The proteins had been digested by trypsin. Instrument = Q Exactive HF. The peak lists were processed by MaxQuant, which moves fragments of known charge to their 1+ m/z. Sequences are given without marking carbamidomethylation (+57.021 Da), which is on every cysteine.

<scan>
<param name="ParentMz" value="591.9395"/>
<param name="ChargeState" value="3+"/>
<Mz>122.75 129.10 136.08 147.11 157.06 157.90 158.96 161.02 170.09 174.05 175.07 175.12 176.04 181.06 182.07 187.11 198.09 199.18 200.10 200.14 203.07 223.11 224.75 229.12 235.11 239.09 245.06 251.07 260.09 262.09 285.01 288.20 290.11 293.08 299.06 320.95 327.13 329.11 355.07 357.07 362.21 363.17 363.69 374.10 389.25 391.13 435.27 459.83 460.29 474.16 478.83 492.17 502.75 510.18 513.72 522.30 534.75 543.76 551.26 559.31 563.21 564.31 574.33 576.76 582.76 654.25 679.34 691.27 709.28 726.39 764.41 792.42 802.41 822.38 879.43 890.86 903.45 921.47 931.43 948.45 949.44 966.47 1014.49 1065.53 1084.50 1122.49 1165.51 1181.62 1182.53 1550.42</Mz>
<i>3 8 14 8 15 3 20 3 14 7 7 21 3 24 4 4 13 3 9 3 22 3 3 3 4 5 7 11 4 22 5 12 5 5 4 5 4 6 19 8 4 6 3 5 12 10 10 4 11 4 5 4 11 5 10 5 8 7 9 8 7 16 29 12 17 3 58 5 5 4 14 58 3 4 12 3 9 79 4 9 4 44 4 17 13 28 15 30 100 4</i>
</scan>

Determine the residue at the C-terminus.
It is arginine (R).

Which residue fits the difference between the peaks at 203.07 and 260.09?
A gap of 57.02 fits glycine (G), residue mass 57.02.

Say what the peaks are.
966.47 y8 | 574.33 y5 | 203.07 b2 | 175.12 y1 | 1065.53 y9 | 136.08 imm. Y | 764.41 y6 | 879.43 y7 | 288.20 y2 | 389.25 y3 | 460.29 y4 | 948.45 y8-H2O | 563.21 b6-H2O | 175.07 a2 | 329.11 b4-H2O | 363.17 internal YAQ | 691.27 b7-H2O | 510.18 b5 | 709.28 b7 | 260.09 b3 | 949.44 y8-NH3 | 492.17 b5-H2O

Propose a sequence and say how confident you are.
SDGSYAQVSDW[+3.9949]NATLR, probability 0.90

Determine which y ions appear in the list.
y1, y2, y3, y4, y5, y6, y7, y8 and y9.

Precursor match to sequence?
Calculation gives m/z 591.9395, hence an error of +0.1 ppm.

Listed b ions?
b2, b3, b5 and b7.

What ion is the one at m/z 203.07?
m/z 203.07 = b2; the first 2 residues (SD), charge 1+.